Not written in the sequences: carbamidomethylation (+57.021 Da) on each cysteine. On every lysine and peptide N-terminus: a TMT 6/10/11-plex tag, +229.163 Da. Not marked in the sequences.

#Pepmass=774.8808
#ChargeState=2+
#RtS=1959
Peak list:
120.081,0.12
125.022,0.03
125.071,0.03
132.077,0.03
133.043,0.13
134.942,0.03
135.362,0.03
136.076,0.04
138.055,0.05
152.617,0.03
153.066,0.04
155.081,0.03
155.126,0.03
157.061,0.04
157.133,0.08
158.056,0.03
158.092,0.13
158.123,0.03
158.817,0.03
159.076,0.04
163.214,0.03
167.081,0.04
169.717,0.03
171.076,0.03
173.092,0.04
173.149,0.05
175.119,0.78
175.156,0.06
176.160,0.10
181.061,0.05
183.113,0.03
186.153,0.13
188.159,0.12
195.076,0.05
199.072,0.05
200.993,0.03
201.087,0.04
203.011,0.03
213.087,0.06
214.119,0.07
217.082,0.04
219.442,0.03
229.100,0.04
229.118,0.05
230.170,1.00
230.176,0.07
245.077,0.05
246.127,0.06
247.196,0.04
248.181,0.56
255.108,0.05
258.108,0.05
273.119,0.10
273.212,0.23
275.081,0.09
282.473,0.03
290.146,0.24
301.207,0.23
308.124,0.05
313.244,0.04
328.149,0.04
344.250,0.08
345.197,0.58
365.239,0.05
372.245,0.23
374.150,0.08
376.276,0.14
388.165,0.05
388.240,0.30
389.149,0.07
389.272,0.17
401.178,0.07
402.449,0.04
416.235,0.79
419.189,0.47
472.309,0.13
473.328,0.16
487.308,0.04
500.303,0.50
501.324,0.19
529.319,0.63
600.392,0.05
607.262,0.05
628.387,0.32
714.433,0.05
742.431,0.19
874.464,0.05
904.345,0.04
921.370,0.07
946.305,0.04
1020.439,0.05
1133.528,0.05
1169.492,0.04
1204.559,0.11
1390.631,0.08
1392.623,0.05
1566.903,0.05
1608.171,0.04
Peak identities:
| m/z | ion |
|---|---|
| 175.119 | y1 |
| 290.146 | y2 |
| 419.189 | y3 |
| 921.370 | y7 |
| 1020.439 | y8 |
| 1133.528 | y9 |
| 1204.559 | y10 |
| 345.197 | b1 |
| 416.235 | b2 |
| 529.319 | b3 |
| 628.387 | b4 |
| 742.431 | b5 |
| 158.092 | y1-NH3 |
| 273.119 | y2-NH3 |
| 401.178 | y3-H2O |
| 904.345 | y7-NH3 |
| 388.240 | a2 |
| 501.324 | a3 |
| 600.392 | a4 |
| 714.433 | a5 |
| 214.119 | internal VN |
| 217.082 | internal DE-CO |
| 229.118 | internal LD |
| 245.077 | internal DE |
| 275.081 | internal NC |
| 374.150 | internal VNC |
| 388.165 | internal NCL |
| 389.149 | internal CLD |
| 133.043 | imm C(cam) |
| 230.170 | tag ion |
Likeliest peptide: DAIVNCLDEDR, 99%
Molecular formula: C60[13C]4H106N17[15N]O24S
Calculated mass: 1547.7453 Da
Cleavages seen: 8 of 10
Protein: MICAL-like protein 1 (Micall1, D3ZQL6)
Species: Rattus norvegicus
Neutral mass: 1547.747 Da
Residues the ladder does not order: C6-D8

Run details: Sample origin: Rattus norvegicus. The sample: material: whole brain. Protease: trypsin. Which instrument and fragmentation? Orbitrap Fusion and HCD.